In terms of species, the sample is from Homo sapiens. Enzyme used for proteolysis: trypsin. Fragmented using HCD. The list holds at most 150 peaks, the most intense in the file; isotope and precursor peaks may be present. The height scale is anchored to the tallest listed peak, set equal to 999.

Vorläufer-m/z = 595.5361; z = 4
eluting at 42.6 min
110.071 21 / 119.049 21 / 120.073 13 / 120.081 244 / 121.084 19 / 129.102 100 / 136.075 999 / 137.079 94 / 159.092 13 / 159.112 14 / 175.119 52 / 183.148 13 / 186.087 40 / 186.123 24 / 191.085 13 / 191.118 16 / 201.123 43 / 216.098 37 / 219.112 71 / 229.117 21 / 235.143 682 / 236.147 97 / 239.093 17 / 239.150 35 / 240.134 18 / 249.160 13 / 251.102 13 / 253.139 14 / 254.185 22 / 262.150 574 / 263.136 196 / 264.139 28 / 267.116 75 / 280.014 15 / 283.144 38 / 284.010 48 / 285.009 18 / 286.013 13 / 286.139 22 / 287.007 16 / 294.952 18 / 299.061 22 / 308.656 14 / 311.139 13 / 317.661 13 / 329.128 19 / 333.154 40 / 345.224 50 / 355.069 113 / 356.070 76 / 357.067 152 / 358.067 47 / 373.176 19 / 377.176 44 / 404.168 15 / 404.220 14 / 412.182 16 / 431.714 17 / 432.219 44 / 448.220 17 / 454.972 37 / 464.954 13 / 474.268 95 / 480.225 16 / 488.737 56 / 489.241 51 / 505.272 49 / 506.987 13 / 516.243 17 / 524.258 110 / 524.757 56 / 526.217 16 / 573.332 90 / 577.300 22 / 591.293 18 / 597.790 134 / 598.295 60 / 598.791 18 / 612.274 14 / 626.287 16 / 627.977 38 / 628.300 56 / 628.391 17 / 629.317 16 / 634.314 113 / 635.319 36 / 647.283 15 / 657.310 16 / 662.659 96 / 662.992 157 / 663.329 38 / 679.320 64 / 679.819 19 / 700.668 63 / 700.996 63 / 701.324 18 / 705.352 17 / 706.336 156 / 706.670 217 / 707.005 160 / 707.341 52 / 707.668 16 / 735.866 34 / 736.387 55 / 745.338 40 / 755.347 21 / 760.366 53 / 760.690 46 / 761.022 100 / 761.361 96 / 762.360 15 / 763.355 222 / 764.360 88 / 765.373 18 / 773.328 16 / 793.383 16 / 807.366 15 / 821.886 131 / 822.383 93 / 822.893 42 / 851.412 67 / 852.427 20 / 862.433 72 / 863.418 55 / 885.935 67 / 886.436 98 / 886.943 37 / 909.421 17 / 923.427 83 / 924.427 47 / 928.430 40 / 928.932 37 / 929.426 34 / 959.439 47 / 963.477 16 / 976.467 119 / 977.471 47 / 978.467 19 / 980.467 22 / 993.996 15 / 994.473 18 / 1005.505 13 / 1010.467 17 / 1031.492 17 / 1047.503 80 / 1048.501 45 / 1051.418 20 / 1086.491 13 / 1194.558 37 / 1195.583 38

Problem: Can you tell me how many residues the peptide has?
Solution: The peptide has 20 residues.

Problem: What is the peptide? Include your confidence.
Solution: VYMSQKGDLYFANVEEKDSR, probability 99%

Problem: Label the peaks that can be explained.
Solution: imm. F = 120.081 | imm. F M+1 = 121.084 | imm. Y = 136.075 | imm. Y M+1 = 137.079 | y1+ = 175.119 | int AN = 186.087 | int KG = 186.123 | int FA-CO = 191.118 | int DL-CO = 201.123 | int SQ = 216.098 | int FA = 219.112 | int DL = 229.117 | a2+ = 235.143 | a2+ M+1 = 236.147 | y4++ = 253.139 | y2+ = 262.150 | b2+ = 263.136 | b2+ M+1 = 264.139 | int YF-CO = 283.144 | int GDL = 286.139 | y5-H2O++ = 308.656 | int YF = 311.139 | y5++ = 317.661 | int FAN = 333.154 | y6-H2O++ = 373.176 | y3+ = 377.176 | y7++ = 431.714 | y8-NH3++ = 480.225 | y8++ = 488.737 | y8++ M+1 = 489.241 | y4+ = 505.272 | y9++ = 524.258 | y9++ M+1 = 524.757 | y10++ = 597.790 | y10++ M+1 = 598.295 | y10++ M+2 = 598.791 | y5+ = 634.314 | y5+ M+1 = 635.319 | y17+++ = 662.659 | y17+++ M+1 = 662.992 | y17+++ M+2 = 663.329 | y11++ = 679.320 | y11++ M+1 = 679.819 | y18+++ = 706.336 | y18+++ M+1 = 706.670 | y18+++ M+2 = 707.005 | y18+++ M+3 = 707.341 | y12++ = 735.866 | y19+++ = 760.690 | y19+++ M+1 = 761.022 | y19+++ M+2 = 761.361 | y6+ = 763.355 | y6+ M+1 = 764.360 | y13++ = 793.383 | y14++ = 821.886 | y14++ M+1 = 822.383 | y15++ = 885.935 | y15++ M+1 = 886.436 | y15++ M+2 = 886.943 | y8-NH3+ = 959.439 | y8+ = 976.467 | y8+ M+1 = 977.471 | y8+ M+2 = 978.467 | y9+ = 1047.503 | y9+ M+1 = 1048.501